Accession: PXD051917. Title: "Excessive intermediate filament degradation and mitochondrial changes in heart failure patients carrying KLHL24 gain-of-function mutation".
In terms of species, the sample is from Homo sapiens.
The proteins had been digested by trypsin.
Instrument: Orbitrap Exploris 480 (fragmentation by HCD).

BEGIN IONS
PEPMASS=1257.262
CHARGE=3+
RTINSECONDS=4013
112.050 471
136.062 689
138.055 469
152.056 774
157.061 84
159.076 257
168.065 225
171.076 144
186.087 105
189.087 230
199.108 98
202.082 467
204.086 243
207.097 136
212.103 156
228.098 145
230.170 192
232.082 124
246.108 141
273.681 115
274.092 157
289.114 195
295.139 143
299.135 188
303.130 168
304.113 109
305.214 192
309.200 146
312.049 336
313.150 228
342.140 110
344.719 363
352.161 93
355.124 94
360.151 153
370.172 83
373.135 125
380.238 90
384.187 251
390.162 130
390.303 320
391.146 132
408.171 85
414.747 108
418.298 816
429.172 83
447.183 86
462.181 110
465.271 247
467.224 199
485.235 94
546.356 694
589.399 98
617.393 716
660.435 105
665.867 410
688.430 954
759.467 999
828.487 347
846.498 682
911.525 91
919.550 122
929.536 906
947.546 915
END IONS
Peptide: [+304.2071]-IQAAASTPTNATAASDANTGDRGQTNNAASASASNST
Reliability: 90%
PTMs: a TMTpro tag on the N-terminus
Explained intensity: 63%
Backbone bonds with an ion: 9 of 36
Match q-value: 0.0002
Protein match: Glycogen synthase kinase-3 beta (GSK3B, P49841)
Measured neutral mass: 3768.764 Da
Ions assigned: [(159.076, "int AS"), (186.087, "int NA"), (189.087, "y(2)-H2O"), (199.108, "int TP"), (202.082, "int SN"), (207.097, "y(2)"), (228.098, "int SAS-H2O"), (246.108, "int SAS"), (289.114, "int SNS"), (295.139, "int PTN-H2O"), (303.130, "y(3)-H2O"), (304.113, "y(3)-NH3"), (305.214, "whole tag"), (313.150, "int PTN"), (360.151, "int SASN"), (384.187, "int PTNA"), (390.162, "y(4)-H2O"), (390.303, "a(1)"), (391.146, "y(4)-NH3"), (408.171, "y(4)"), (418.298, "b(1)"), (462.181, "y(5)-NH3"), (485.235, "int PTNAT"), (546.356, "b(2)"), (589.399, "a(3)"), (617.393, "b(3)"), (660.435, "a(4)"), (688.430, "b(4)"), (759.467, "b(5)"), (828.487, "b(6)-H2O"), (846.498, "b(6)"), (919.550, "a(7)"), (929.536, "b(7)-H2O"), (947.546, "b(7)")]